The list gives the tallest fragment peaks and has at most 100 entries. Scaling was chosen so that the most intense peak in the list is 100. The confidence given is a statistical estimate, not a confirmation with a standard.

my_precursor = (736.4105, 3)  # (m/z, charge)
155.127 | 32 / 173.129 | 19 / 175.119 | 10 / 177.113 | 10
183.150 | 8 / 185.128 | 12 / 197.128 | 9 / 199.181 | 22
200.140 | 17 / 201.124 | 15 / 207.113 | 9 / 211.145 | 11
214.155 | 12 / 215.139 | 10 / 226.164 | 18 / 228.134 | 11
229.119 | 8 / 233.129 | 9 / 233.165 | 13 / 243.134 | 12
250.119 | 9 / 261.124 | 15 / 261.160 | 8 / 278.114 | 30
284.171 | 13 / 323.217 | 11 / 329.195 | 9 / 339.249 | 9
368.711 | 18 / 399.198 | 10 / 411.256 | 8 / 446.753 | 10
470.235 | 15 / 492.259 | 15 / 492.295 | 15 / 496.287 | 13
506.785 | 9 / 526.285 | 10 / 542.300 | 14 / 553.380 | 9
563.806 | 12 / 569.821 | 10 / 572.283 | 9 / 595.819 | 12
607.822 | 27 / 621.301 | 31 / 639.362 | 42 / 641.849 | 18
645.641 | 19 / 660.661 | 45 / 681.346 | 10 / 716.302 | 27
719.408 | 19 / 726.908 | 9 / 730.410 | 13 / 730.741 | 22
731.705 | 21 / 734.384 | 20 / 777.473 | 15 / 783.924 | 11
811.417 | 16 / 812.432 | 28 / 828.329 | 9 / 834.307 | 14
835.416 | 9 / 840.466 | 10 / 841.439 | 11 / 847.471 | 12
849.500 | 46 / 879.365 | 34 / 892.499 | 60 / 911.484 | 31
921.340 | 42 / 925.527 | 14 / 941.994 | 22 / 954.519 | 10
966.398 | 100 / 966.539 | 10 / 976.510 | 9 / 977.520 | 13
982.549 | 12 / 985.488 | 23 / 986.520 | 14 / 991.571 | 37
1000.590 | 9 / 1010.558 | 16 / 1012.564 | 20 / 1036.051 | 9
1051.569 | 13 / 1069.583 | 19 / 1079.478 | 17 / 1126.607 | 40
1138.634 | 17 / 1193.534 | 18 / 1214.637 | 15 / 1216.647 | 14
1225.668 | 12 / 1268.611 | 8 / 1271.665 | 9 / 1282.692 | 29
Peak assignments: 155.13 (y1); 226.16 (y2); 339.25 (y3); 553.38 (y5); 777.47 (y7); 892.50 (y8); 446.75 (y8 2+); 991.57 (y9); 496.29 (y9 2+); 1138.63 (y10); 569.82 (y10 2+); 1225.67 (y11); 1282.69 (y12); 641.85 (y12 2+); 726.91 (y14 2+); 783.92 (y15 2+); 840.47 (y16 2+); 986.52 (y18 2+); 1036.05 (y19 2+); 925.53 (b8); 982.55 (b9); 1069.58 (b10); 1216.65 (b11); 977.52 (y18-H2O 2+); 1051.57 (b10-H2O); 526.29 (b10-H2O 2+); 730.41 (parent-H2O 3+); 228.13 (int. GLG); 730.74 (parent-H2O 3+ 13C)
Match: K[+8.0142]VEYINGLGSFVDSHTLLAK[+8.0142] [99%]
PTMs: a heavy SILAC label on K1 and a heavy SILAC label on K20
Chemical formula: C88[13C]12H159N21[15N]4O30
Precursor mass error: +5.8 ppm
Intensity explained: 27%
Backbone bonds with an ion: 15 of 19
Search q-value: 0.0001
Protein's organism: Drosophila melanogaster

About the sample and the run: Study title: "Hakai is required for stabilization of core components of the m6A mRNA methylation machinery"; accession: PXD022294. Species sampled: Drosophila melanogaster. Conditions of this sample: strain: S2R+; material: cells; silac mix: Hakai knockdown (heavy) vs lacZ control knockdown (light), forward. Proteins were proteolysed with trypsin. The instrument was Q Exactive Plus, and the fragmentation method was HCD.